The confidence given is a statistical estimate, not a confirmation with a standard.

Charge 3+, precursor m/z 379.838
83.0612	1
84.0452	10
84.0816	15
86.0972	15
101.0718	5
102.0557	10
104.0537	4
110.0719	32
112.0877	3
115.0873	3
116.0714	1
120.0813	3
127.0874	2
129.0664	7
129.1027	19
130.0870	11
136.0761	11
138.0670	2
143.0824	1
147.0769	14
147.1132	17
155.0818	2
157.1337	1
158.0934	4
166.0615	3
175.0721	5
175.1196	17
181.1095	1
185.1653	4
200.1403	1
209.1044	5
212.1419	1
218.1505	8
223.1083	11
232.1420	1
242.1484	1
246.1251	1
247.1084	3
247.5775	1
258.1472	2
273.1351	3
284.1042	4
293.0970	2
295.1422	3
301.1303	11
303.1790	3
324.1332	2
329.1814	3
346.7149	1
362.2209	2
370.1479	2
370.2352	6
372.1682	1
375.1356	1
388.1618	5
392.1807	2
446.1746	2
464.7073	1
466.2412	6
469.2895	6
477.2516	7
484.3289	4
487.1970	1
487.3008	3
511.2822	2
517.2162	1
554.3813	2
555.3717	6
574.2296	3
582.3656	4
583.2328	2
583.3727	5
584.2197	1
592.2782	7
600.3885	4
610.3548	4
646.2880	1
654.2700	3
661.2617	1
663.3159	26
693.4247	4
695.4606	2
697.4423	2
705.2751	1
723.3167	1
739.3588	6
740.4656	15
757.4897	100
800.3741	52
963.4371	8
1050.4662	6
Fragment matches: 147.1132 (y1+), 218.1505 (y2+), 477.2516 (y4+), 592.2782 (y5+), 663.3159 (y6+), 800.3741 (y7+), 963.4371 (y8+), 1050.4662 (y9+), 175.0721 (b2+), 661.2617 (b6+), 129.1027 (y1-H2O+), 130.0870 (y1-NH3+), 200.1403 (y2-H2O+), 329.1814 (y3-NH3+), 646.2880 (y6-NH3+), 392.1807 (y7-NH3++), 487.1970 (b9-H2O++), 147.0769 (a2+), 324.1332 (internal HAD), 372.1682 (internal YHA), 375.1356 (internal DMQ), 388.1618 (internal SYH), 446.1746 (internal ADMQ), 84.0452 (imm Q-NH3), 84.0816 (imm K-NH3), 101.0718 (imm Q), 104.0537 (imm M), 110.0719 (imm H), 136.0761 (imm Y)
Top candidate: SSYHADMQAK, 99%
PTMs: none | Formula: C47H72N14O17S | Matched intensity: 46% | Cleavages seen: 8 of 9 | Stretches of unproven order: M7-Q8

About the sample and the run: The sample was obtained from Enterobacter cloacae. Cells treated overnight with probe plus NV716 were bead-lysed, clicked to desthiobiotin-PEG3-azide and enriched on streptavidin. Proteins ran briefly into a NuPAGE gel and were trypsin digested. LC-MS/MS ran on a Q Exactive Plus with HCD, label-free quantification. Sample conditions: strain: ATCC 23355; material: cell lysate; extract: streptavidin enrichment of click-labelled proteins. Cleaved with trypsin. These spectra were measured on Q Exactive Plus. The software merged each recognised isotope cluster into one peak at charge 1.